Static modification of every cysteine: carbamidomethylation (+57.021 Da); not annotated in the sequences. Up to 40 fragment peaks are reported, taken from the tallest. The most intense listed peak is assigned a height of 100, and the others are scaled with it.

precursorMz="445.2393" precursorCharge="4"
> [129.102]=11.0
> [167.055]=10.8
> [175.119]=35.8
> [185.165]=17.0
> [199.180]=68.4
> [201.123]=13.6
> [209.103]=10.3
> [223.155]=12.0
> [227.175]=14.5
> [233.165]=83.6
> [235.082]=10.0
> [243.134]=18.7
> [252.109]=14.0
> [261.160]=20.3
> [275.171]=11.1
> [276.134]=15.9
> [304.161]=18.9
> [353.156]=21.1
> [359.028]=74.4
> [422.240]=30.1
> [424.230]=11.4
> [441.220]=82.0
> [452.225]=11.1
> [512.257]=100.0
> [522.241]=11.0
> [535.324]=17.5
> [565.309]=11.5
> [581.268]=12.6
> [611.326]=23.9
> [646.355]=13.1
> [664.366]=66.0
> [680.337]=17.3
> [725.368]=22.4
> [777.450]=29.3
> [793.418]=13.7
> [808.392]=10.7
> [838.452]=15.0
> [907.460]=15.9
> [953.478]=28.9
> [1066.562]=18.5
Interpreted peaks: 175.119 [y1 +R], 304.161 [y2 +E], 441.220 [y3 +H], 512.257 [y4 +A], 611.326 [y5 +V], 725.368 [y6 +N], 838.452 [y7 +L], 953.478 [y8 +D], 1066.562 [y9 +I], 261.160 [b2 +FL], 233.165 [a2], 201.123 [internal-VT], 209.103 [internal-AH], 252.109 [internal-NH], 353.156 [internal-TNH], 452.225 [internal-VTNH]
Peptide call: FLVTNHIDLNVAHER
Posterior probability: 0.99
Mods: none
Formula: C79H124N24O23
Calculated monoisotopic mass: 1776.9271 Da
Mass error: +0.5 ppm
Intensity explained: 50%
Backbone bonds with an ion: 10 of 14
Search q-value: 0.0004
Protein match: Mediator of RNA polymerase II transcription subunit 14 (PF3D7_0709300, Q8IBZ6)
Residues the ladder does not order: F1-L2, V3-H6
Probably co-isolated: IIEIFQK/2 at m/z 445.77, with 227.175 [b2], 275.171 [y2], 422.240 [y3], 535.324 [y4], 664.366 [y5], 777.450 [y6]

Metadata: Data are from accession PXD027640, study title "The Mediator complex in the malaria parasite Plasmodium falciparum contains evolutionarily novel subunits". The sample originates from Plasmodium falciparum 3D7. Sample details: strain: 3D7; genotype: PfMed31 HA-tagged; treatment: bait: PfMed31-HA. The protease here was trypsin. Measurements were performed with Q Exactive as the instrument.